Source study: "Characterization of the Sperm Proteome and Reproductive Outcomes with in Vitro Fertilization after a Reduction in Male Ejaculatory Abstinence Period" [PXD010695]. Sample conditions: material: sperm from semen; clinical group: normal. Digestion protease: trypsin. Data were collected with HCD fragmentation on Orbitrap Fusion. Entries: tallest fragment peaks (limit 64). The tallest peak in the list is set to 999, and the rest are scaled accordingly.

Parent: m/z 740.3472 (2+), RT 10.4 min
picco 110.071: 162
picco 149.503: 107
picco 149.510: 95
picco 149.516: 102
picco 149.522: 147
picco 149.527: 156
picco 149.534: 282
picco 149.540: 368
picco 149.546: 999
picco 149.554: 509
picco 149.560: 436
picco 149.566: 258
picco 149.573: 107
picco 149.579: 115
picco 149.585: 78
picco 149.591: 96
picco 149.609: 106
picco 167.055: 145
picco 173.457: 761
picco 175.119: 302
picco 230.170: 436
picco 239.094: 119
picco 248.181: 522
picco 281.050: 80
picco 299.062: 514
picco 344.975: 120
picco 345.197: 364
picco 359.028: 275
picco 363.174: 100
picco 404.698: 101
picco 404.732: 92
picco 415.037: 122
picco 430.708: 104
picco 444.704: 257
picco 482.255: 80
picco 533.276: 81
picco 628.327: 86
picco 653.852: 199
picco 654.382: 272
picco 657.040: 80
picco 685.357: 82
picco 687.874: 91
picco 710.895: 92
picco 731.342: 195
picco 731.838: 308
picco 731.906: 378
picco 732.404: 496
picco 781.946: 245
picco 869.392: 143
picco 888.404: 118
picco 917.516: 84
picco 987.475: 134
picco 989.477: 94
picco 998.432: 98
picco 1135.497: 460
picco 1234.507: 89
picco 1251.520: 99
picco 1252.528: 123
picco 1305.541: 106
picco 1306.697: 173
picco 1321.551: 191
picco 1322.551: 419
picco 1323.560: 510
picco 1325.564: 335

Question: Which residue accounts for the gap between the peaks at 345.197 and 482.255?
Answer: With a residue mass of 137.059, histidine (H) matches the gap of 137.058.

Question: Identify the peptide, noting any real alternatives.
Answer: (tmt)-DHENYVAC(cam)SR
Conf.: 99%

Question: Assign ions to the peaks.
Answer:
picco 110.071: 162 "H immonium"
picco 149.503: 107 "n/a"
picco 149.510: 95 "n/a"
picco 149.516: 102 "n/a"
picco 149.522: 147 "n/a"
picco 149.527: 156 "n/a"
picco 149.534: 282 "n/a"
picco 149.540: 368 "n/a"
picco 149.546: 999 "n/a"
picco 149.554: 509 "n/a"
picco 149.560: 436 "n/a"
picco 149.566: 258 "n/a"
picco 149.573: 107 "n/a"
picco 149.579: 115 "n/a"
picco 149.585: 78 "n/a"
picco 149.591: 96 "n/a"
picco 149.609: 106 "n/a"
picco 167.055: 145 "n/a"
picco 173.457: 761 "n/a"
picco 175.119: 302 "y1"
picco 230.170: 436 "tag ion"
picco 239.094: 119 "n/a"
picco 248.181: 522 "n/a"
picco 281.050: 80 "n/a"
picco 299.062: 514 "n/a"
picco 344.975: 120 "n/a"
picco 345.197: 364 "b1"
picco 359.028: 275 "n/a"
picco 363.174: 100 "n/a"
picco 404.698: 101 "n/a"
picco 404.732: 92 "n/a"
picco 415.037: 122 "n/a"
picco 430.708: 104 "n/a"
picco 444.704: 257 "b5++"
picco 482.255: 80 "b2"
picco 533.276: 81 "n/a"
picco 628.327: 86 "n/a"
picco 653.852: 199 "n/a"
picco 654.382: 272 "n/a"
picco 657.040: 80 "n/a"
picco 685.357: 82 "n/a"
picco 687.874: 91 "n/a"
picco 710.895: 92 "n/a"
picco 731.342: 195 "p-H2O++"
picco 731.838: 308 "p-NH3++"
picco 731.906: 378 "n/a"
picco 732.404: 496 "n/a"
picco 781.946: 245 "n/a"
picco 869.392: 143 "y7"
picco 888.404: 118 "b5"
picco 917.516: 84 "n/a"
picco 987.475: 134 "b6"
picco 989.477: 94 "n/a"
picco 998.432: 98 "y8"
picco 1135.497: 460 "y9"
picco 1234.507: 89 "n/a"
picco 1251.520: 99 "n/a"
picco 1252.528: 123 "n/a"
picco 1305.541: 106 "n/a"
picco 1306.697: 173 "n/a"
picco 1321.551: 191 "n/a"
picco 1322.551: 419 "n/a"
picco 1323.560: 510 "n/a"
picco 1325.564: 335 "n/a"

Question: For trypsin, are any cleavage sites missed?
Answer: No missed cleavages.

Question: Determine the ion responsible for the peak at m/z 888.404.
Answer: m/z 888.404 is due to b5, that is, the first 5 residues (DHENY), charge 1+.